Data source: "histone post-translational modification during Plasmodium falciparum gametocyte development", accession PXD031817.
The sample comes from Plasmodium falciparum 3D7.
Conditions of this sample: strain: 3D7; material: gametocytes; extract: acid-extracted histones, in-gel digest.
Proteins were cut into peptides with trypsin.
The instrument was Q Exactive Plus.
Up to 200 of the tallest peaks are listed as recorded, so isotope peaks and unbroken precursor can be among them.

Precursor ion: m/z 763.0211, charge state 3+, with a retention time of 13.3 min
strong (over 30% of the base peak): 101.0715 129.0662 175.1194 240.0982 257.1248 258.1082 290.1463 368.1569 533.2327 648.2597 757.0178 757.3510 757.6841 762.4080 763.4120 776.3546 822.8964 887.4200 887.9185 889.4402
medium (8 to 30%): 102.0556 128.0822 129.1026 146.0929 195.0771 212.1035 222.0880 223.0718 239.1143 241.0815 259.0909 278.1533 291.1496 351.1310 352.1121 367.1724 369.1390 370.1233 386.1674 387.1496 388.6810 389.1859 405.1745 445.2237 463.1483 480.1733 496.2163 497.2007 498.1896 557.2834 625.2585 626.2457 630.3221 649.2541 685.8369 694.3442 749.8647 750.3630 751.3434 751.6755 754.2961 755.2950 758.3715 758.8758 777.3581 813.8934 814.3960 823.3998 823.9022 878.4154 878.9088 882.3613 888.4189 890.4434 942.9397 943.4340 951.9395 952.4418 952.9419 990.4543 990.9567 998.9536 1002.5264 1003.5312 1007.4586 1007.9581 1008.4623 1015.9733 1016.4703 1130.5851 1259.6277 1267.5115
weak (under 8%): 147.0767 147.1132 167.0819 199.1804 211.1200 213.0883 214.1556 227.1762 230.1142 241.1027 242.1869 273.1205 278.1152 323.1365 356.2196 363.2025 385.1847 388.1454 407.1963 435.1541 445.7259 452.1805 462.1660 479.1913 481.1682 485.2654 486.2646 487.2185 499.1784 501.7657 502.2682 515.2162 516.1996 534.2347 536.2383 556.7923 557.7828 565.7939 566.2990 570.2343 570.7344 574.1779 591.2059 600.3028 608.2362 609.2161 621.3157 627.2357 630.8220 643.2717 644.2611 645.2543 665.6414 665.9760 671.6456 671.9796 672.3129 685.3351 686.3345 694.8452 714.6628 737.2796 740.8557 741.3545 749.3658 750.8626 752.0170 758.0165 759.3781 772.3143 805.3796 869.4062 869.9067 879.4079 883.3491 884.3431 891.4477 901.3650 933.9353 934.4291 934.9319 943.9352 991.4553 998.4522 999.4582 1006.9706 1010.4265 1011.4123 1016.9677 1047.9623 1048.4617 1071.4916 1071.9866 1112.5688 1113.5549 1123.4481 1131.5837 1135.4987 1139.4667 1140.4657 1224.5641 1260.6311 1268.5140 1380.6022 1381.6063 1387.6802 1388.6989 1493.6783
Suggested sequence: QQQEEEQQEQILKDQDDR
Certainty: near certain, 99%
PTMs: none | Elemental formula: C91H147N29O40 | Calculated mass: 2286.0360 Da | Precursor mass error: +2.4 ppm | Backbone bonds with an ion: 16 of 17 | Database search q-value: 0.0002 | Protein: Gametocyte surface protein P230 (PFS230, P68874) | Organism: Plasmodium falciparum | Stretches of unproven order: none
Peak labels: 175.1194 y1, 290.1463 y2, 405.1745 y3, 533.2327 y4, 648.2597 y5, 776.3546 y6, 388.6810 y6^2+, 889.4402 y7, 445.2237 y7^2+, 1002.5264 y8, 501.7657 y8^2+, 1130.5851 y9, 565.7939 y9^2+, 1259.6277 y10, 630.3221 y10^2+, 1387.6802 y11, 694.3442 y11^2+, 758.3715 y12^2+, 822.8964 y13^2+, 887.4200 y14^2+, 951.9395 y15^2+, 1015.9733 y16^2+, 257.1248 b2, 385.1847 b3, 643.2717 b5, 772.3143 b6, 273.1205 y2-NH3, 388.1454 y3-NH3, 1112.5688 y9-H2O, 1113.5549 y9-NH3, 556.7923 y9-H2O^2+, 557.2834 y9-NH3^2+, 621.3157 y10-H2O^2+, 685.3351 y11-H2O^2+, 685.8369 y11-NH3^2+, 749.3658 y12-H2O^2+, 749.8647 y12-NH3^2+, 813.8934 y13-H2O^2+, 878.4154 y14-H2O^2+, 942.9397 y15-H2O^2+, 1006.9706 y16-H2O^2+, 1007.4586 y16-NH3^2+, 1071.4916 y17-NH3^2+, 239.1143 b2-H2O, 240.0982 b2-NH3, 367.1724 b3-H2O, 368.1569 b3-NH3, 496.2163 b4-H2O, 497.2007 b4-NH3, 625.2585 b5-H2O, 626.2457 b5-NH3, 754.2961 b6-H2O, 882.3613 b7-H2O, 883.3491 b7-NH3, 1010.4265 b8-H2O, 1011.4123 b8-NH3, 1139.4667 b9-H2O, 1267.5115 b10-H2O, 1380.6022 b11-H2O, 1493.6783 b12-H2O, 869.4062 b14-NH3^2+, 990.4543 b16-H2O^2+, 1047.9623 b17-H2O^2+, 1048.4617 b17-NH3^2+, 101.0715 a1, 757.0178 p-H2O^3+, 199.1804 int. IL-CO, 227.1762 int. IL, 230.1142 int. QE-CO, 241.0815 int. EE-H2O, 242.1869 int. LK, 258.1082 int. QE, 259.0909 int. EE, 369.1390 int. QEE-H2O, 386.1674 int. QQE, 387.1496 int. QEE, 487.2185 int. KDQD, 102.0556 immonium E, 241.1027 b2-NH3 isotope, 291.1496 y2 isotope, 389.1859 y6^2+ isotope, 445.7259 y7^2+ isotope, 502.2682 y8^2+ isotope, 534.2347 y4 isotope, 557.7828 y9-NH3^2+ isotope, 566.2990 y9^2+ isotope, 630.8220 y10^2+ isotope, 686.3345 y11-NH3^2+ isotope, 694.8452 y11^2+ isotope, 750.3630 y12-NH3^2+ isotope, 750.8626 y12-NH3^2+ 2nd isotope, 755.2950 b6-H2O isotope, 757.3510 p-H2O^3+ isotope, 757.6841 p-H2O^3+ 2nd isotope, 758.0165 p-H2O^3+ 3rd isotope, 758.8758 y12^2+ isotope, 759.3781 y12^2+ 2nd isotope, 777.3581 y6 isotope, 814.3960 y13-H2O^2+ isotope, 823.3998 y13^2+ isotope, 823.9022 y13^2+ 2nd isotope, 869.9067 b14-NH3^2+ isotope, 887.9185 y14^2+ isotope, 888.4189 y14^2+ 2nd isotope, 890.4434 y7 isotope, 891.4477 y7 2nd isotope, 943.4340 y15-H2O^2+ isotope, 943.9352 y15-H2O^2+ 2nd isotope, 952.4418 y15^2+ isotope, 952.9419 y15^2+ 2nd isotope, 990.9567 b16-H2O^2+ isotope, 991.4553 b16-H2O^2+ 2nd isotope, 1003.5312 y8 isotope, 1007.9581 y16-NH3^2+ isotope, 1008.4623 y16-NH3^2+ 2nd isotope, 1016.4703 y16^2+ isotope, 1016.9677 y16^2+ 2nd isotope, 1071.9866 y17-NH3^2+ isotope, 1131.5837 y9 isotope, 1140.4657 b9-H2O isotope, 1260.6311 y10 isotope, 1268.5140 b10-H2O isotope, 1381.6063 b11-H2O isotope